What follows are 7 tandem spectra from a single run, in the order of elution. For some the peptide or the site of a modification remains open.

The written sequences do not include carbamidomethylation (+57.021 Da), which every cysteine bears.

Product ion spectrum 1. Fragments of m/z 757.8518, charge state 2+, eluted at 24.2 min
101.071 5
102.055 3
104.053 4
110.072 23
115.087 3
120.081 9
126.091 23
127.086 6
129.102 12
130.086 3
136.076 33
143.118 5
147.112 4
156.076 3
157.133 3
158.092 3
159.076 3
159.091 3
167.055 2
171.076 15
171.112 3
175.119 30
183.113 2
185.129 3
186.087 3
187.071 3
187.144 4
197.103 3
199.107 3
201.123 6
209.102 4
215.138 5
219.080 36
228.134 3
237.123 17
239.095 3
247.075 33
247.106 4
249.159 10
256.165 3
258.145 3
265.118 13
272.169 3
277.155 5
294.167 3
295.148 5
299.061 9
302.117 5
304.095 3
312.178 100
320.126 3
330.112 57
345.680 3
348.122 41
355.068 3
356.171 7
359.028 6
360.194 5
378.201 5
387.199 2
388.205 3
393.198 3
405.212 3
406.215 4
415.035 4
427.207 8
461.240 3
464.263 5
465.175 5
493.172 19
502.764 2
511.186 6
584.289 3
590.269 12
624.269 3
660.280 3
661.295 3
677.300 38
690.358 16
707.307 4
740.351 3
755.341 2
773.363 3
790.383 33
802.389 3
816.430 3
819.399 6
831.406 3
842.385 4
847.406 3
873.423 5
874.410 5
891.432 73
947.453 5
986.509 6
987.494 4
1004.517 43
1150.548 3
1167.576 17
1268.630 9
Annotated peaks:
  175.119 y1 +R
  312.178 y2 +H
  427.207 y3 +D
  590.269 y4 +Y
  677.300 y5 +S
  790.383 y6 +L
  891.432 y7 +T
  1004.517 y8 +L
  502.764 y8^2
  1167.576 y9 +Y
  584.289 y9^2
  1268.630 y10 +T
  247.075 b2 +DM
  348.122 b3 +T
  511.186 b4 +Y
  624.269 b5 +L
  158.092 y1-NH3
  294.167 y2-H2O
  295.148 y2-NH3
  660.280 y5-NH3
  773.363 y6-NH3
  873.423 y7-H2O
  874.410 y7-NH3
  986.509 y8-H2O
  987.494 y8-NH3
  1150.548 y9-NH3
  330.112 b3-H2O
  493.172 b4-H2O
  707.307 b6-H2O
  219.080 a2
  320.126 a3
  183.113 int LS-H2O
  187.144 int LT-CO
  201.123 int LS
  215.138 int LT
  237.123 int TY-CO
  247.106 int TY-H2O
  249.159 int YL-CO
  265.118 int TY
  277.155 int YL
  360.194 int TYL-H2O
  378.201 int TYL
  104.053 imm. M
  110.072 imm. H
  136.076 imm. Y
Best hit: DMTYLTLSYDHR [almost certain, 99%]
Chemical formula: C66H99N17O22S | Theoretical neutral mass: 1513.6871 Da | Organism: Streptomyces coelicolor

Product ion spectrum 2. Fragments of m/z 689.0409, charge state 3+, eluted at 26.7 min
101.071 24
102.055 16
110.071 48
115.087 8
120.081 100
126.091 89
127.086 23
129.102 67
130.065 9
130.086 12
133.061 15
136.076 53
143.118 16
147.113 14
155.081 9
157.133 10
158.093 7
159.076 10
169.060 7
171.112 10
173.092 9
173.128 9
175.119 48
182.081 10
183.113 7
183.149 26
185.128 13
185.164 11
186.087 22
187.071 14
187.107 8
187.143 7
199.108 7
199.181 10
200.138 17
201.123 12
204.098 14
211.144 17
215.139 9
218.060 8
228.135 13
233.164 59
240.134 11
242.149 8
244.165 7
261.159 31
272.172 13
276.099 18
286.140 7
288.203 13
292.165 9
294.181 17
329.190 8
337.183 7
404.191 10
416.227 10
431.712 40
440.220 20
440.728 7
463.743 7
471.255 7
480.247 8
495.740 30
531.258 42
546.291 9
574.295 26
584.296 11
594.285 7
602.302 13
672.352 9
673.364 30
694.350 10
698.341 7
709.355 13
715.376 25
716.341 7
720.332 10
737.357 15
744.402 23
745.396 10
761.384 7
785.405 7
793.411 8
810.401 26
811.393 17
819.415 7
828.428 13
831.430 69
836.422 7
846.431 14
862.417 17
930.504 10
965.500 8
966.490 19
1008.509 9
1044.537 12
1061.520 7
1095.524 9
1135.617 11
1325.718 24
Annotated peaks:
  175.119 y1 +R
  404.191 y3 +ND
  574.295 y4 +K(ac)
  673.364 y5 +V
  337.183 y5^2
  744.402 y6 +A
  831.430 y7 +S
  416.227 y7^2
  930.504 y8 +V
  1044.537 y9 +N
  1325.718 y12 +PLA
  261.159 b2 +FL
  1135.617 b10
  158.093 y1-NH3
  594.285 b5-H2O
  233.164 a2
  480.247 int TSYK
  120.081 imm. F
  126.091 imm. K(ac)-NH3
  136.076 imm. Y
  143.118 imm. K(ac)
Best hit: FLTSYKPLANVSAVK(ac)NDR [almost certain, 99%]
Chemical formula: C93H149N25O28 | Theoretical neutral mass: 2064.1004 Da | Organism: Streptomyces coelicolor

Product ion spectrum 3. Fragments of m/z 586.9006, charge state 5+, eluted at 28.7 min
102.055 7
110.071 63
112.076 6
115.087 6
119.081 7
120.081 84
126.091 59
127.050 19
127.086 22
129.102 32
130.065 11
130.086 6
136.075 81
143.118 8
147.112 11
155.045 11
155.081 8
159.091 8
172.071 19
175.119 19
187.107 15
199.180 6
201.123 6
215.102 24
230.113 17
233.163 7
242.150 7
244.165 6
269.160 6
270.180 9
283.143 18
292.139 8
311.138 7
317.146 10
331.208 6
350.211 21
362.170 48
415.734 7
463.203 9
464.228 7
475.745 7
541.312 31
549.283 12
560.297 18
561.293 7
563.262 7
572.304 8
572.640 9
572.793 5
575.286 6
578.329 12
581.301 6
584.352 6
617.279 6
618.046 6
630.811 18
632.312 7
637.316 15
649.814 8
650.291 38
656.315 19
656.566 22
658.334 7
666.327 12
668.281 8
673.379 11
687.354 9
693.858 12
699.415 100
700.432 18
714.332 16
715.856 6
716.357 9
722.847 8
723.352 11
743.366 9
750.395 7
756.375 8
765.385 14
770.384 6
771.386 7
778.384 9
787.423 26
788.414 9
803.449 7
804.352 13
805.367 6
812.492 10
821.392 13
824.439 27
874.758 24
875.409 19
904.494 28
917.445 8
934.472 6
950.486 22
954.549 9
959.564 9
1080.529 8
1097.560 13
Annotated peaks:
  147.112 y1 +K
  244.165 y2 +P
  560.297 y4 +CR
  673.379 y5 +I
  787.423 y6 +N
  950.486 y7 +Y
  475.745 y7^2
  1097.560 y8 +F
  549.283 y8^2
  630.811 y9^2 +Y
  687.354 y10^2 +L
  172.071 b2 +GN
  658.334 b14^2
  722.847 b15^2 +E
  129.102 y1-H2O
  130.086 y1-NH3
  1080.529 y8-NH3
  155.045 b2-NH3
  632.312 b6-NH3
  649.814 b14-NH3^2
  714.332 b15-NH3^2
  230.113 int ASA
  102.055 imm. E
  110.071 imm. H
  120.081 imm. F
  126.091 imm. K(ac)-NH3
  136.075 imm. Y
  143.118 imm. K(ac)
  723.352 b15^2 iso1
Best hit: GNAK(ac)VHVSGHASAGELLYFYNICRPK [highly likely, 90%]
Chemical formula: C131H200N38O37S | Theoretical neutral mass: 2929.4657 Da | Organism: Streptomyces coelicolor

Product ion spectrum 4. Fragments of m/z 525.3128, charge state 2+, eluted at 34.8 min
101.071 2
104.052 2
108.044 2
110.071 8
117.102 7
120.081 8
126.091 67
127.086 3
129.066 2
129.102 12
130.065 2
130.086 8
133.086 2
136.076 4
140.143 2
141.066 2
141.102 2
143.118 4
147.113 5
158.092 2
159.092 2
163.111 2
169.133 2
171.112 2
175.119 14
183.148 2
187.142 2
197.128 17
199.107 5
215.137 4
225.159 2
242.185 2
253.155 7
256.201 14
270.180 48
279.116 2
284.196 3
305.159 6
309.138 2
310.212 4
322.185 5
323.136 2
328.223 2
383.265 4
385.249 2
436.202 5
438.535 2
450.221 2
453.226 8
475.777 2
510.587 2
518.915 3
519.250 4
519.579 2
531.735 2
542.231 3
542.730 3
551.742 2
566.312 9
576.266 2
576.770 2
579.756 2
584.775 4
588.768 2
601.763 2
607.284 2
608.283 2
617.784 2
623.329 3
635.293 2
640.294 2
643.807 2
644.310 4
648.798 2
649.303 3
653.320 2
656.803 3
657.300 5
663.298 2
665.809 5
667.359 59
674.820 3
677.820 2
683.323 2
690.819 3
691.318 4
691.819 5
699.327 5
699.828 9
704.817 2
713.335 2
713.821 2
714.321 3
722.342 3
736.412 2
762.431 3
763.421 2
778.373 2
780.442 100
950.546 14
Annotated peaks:
  175.119 y1 +R
  322.185 y2 +F
  453.226 y3 +M
  566.312 y4 +I
  667.359 y5 +T
  780.442 y6 +I
  950.546 y7 +K(ac)
  475.777 y7^2
  270.180 b2 +VK(ac)
  383.265 b3 +I
  158.092 y1-NH3
  305.159 y2-NH3
  436.202 y3-NH3
  762.431 y6-H2O
  763.421 y6-NH3
  253.155 b2-NH3
  242.185 a2
  187.142 int IT-CO
  197.128 int IT-H2O
  215.137 int IT
  256.201 int K(ac)I-CO
  279.116 int MF
  284.196 int K(ac)I
  310.212 int ITI-H2O
  328.223 int ITI
  104.052 imm. M
  120.081 imm. F
  126.091 imm. K(ac)-NH3
  143.118 imm. K(ac)
Best hit: VK(ac)ITIMFR [almost certain, 99%]
Chemical formula: C49H84N12O11S | Theoretical neutral mass: 1048.6103 Da | Organism: Streptomyces coelicolor

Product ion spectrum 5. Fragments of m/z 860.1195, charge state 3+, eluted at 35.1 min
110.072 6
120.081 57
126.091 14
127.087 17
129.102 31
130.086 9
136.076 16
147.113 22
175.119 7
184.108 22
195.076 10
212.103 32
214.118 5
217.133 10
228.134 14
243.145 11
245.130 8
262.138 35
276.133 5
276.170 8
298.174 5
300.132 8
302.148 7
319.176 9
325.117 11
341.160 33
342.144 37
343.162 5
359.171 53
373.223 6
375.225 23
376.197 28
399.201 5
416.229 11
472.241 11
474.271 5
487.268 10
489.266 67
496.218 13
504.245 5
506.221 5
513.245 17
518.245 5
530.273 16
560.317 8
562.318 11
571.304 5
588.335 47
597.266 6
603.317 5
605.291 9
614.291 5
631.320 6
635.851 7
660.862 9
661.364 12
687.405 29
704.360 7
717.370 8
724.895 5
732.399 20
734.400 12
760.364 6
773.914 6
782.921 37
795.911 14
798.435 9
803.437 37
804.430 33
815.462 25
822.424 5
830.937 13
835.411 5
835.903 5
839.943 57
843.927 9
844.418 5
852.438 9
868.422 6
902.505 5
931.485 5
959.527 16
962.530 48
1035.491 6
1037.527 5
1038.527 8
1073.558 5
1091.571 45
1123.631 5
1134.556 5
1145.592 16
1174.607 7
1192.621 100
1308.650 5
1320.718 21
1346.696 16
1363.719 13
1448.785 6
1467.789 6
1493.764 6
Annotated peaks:
  175.119 y1 +R
  560.317 y5
  661.364 y6 +T
  732.399 y7 +A
  803.437 y8 +A
  902.505 y9 +V
  959.527 y10 +G
  1145.592 y12 +GE
  1308.650 y13 +Y
  1123.631 b10
  562.318 b10^2
  635.851 b11^2 +F
  110.072 imm. H
  120.081 imm. F
  126.091 imm. K(ac)-NH3
  136.076 imm. Y
Best hit: KHGVVGK(ac)FVEFYGEGVAATSLANR [more likely than not, 75%]; K(ac)HGVVGKFVEFYGEGVAATSLANR [less likely, 15%]
The site of the modification is ambiguous.
Organism: Streptomyces coelicolor

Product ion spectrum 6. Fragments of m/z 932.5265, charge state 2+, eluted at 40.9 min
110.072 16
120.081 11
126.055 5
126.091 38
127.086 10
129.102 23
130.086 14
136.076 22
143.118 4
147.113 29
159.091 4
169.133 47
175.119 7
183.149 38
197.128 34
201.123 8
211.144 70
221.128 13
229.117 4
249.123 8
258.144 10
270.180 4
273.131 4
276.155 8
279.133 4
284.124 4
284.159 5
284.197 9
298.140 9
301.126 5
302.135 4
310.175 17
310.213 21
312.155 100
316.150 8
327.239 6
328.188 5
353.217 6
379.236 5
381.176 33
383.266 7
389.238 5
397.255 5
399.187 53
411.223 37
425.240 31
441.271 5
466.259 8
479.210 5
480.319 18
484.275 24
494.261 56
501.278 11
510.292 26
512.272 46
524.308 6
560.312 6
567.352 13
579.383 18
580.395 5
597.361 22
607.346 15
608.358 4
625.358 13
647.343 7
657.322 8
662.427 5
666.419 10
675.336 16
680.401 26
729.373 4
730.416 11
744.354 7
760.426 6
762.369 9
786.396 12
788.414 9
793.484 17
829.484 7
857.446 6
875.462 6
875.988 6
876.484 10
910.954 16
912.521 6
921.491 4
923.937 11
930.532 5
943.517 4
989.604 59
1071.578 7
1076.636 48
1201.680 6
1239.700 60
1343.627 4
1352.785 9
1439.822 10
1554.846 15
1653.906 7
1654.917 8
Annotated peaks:
  147.113 y1 +K
  310.175 y2 +Y
  411.223 y3 +T
  510.292 y4 +V
  680.401 y5 +K(ac)
  793.484 y6 +L
  989.604 y8 +PV
  1076.636 y9 +S
  1239.700 y10 +Y
  1352.785 y11 +I
  1439.822 y12 +S
  1554.846 y13 +D
  1653.906 y14 +V
  875.988 y15^2 +P
  211.144 b2 +IP
  310.213 b3 +V
  425.240 b4 +D
  512.272 b5 +S
  625.358 b6 +I
  788.414 b7 +Y
  875.462 b8 +S
  1071.578 b10 +PV
  129.102 y1-H2O
  130.086 y1-NH3
  494.261 b5-H2O
  607.346 b6-H2O
  857.446 b8-H2O
  183.149 a2
  484.275 a5
  597.361 a6
  760.426 a7
  169.133 int PV-CO
  197.128 int PV
  201.123 int SI
  270.180 int K(ac)V
  284.124 int VDS-H2O
  284.159 int SPV
  284.197 int LK(ac)
  298.140 int DSI-H2O
  302.135 int VDS
  312.155 int PVD
  316.150 int DSI
  383.266 int VLK(ac)
  399.187 int PVDS
  479.210 int DSIY
  480.319 int PVLK(ac)
  579.383 int PVLK(ac)V
  675.336 int PVDSIY
  126.091 imm. K(ac)-NH3
  136.076 imm. Y
  143.118 imm. K(ac)
  876.484 y15^2 iso1
  1654.917 y14 iso1
Best hit: IPVDSIYSPVLK(ac)VTYK [almost certain, 99%]
Chemical formula: C89H142N18O25 | Theoretical neutral mass: 1863.0394 Da | Organism: Streptomyces coelicolor

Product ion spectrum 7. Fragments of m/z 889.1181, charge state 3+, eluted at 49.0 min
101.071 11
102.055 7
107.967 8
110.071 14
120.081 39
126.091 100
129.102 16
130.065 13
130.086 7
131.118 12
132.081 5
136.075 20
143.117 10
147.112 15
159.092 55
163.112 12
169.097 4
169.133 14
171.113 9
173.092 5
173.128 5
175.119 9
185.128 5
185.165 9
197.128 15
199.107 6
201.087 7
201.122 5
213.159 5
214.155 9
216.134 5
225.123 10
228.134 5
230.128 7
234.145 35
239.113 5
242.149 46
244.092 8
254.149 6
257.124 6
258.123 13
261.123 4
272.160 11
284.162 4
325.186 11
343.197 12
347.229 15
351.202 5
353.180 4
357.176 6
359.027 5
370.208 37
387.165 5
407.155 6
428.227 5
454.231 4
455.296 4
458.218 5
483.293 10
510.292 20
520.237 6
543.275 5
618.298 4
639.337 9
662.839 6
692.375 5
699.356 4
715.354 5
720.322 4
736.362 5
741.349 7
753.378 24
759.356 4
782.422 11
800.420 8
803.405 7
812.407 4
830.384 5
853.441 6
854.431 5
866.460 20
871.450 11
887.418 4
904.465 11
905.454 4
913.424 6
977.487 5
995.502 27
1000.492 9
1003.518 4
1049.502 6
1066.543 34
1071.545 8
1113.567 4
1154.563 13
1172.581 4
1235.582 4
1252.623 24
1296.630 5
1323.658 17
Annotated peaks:
  147.112 y1 +K
  234.145 y2 +S
  347.229 y3 +I
  510.292 y4 +Y
  639.337 y5 +E
  753.378 y6 +N
  866.460 y7 +L
  995.502 y8 +E
  1066.543 y9 +A
  1252.623 y10 +W
  1323.658 y11 +A
  242.149 b2 +IQ
  370.208 b3 +Q
  483.293 b4 +I
  800.420 b7 +TDT
  871.450 b8 +A
  1000.492 b9 +E
  1071.545 b10 +A
  1172.581 b11 +T
  129.102 y1-H2O
  130.086 y1-NH3
  216.134 y2-H2O
  977.487 y8-H2O
  1049.502 y9-NH3
  1235.582 y10-NH3
  618.298 y10-NH3^2
  225.123 b2-NH3
  353.180 b3-NH3
  853.441 b8-H2O
  854.431 b8-NH3
  1154.563 b11-H2O
  662.839 b12-H2O^2
  214.155 a2
  455.296 a4
  173.092 int TA
  173.128 int IS-CO
  201.087 int AE
  201.122 int IS
  228.134 int LN
  230.128 int AW-CO
  244.092 int NE
  254.149 int TK(ac)-H2O
  257.124 int QQ
  258.123 int AW
  272.160 int TK(ac)
  325.186 int QIT-H2O
  343.197 int QIT
  357.176 int ELN
  387.165 int WAE
  407.155 int NEY
  428.227 int K(ac)AW
  520.237 int LNEY
  101.071 imm. Q
  102.055 imm. E
  126.091 imm. K(ac)-NH3
  136.075 imm. Y
  143.117 imm. K(ac)
  159.092 imm. W
Best hit: IQQITDTAEATK(ac)AWAELNEYISK [almost certain, 99%]
Chemical formula: C118H185N29O41 | Theoretical neutral mass: 2664.3283 Da | Organism: Streptomyces coelicolor

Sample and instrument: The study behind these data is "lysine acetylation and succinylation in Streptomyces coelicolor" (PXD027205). Source species: Streptomyces coelicolor. Sample details: strain: M145; material: mycelium cells; medium: TSB with 50 mM glucose; time: log phase, 2 days. Proteolysis was carried out with trypsin. Run on Q Exactive HF-X, fragmented with HCD.